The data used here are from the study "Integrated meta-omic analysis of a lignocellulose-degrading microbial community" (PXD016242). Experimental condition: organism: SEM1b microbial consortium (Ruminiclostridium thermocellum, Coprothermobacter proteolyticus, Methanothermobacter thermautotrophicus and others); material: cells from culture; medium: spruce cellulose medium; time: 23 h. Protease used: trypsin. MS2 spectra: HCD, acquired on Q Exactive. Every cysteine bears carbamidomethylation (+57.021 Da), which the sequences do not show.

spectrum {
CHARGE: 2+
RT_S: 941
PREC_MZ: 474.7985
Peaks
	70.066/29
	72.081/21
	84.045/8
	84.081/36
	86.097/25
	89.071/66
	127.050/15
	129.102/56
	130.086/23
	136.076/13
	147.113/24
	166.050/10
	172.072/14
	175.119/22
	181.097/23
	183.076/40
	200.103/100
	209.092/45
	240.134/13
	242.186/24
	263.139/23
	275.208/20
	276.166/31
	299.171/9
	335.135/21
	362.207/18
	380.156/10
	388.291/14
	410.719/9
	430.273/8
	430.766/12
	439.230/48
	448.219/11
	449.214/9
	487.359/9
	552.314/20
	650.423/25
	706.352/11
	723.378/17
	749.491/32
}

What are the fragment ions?
147.11 (y1+), 275.21 (y2+), 388.29 (y3+), 487.36 (y4+), 650.42 (y5+), 749.49 (y6+), 200.10 (b2+), 299.17 (b3+), 129.10 (y1-H2O+), 130.09 (y1-NH3+), 430.77 (y7-NH3++), 183.08 (b2-NH3+), 362.21 (int VYV), 72.08 (immonium V), 84.05 (immonium Q-NH3), 84.08 (immonium K-NH3), 86.10 (immonium L/I), 136.08 (immonium Y)

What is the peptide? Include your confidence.
AQVYVLKK [0.99]

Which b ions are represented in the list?
b2 and b3.

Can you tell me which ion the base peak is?
The m/z 200.103 peak is b2+, meaning the first 2 residues (AQ), charge 1+.

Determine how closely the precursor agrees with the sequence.
Referenced to the computed m/z of 474.7975, the error is +2.2 ppm.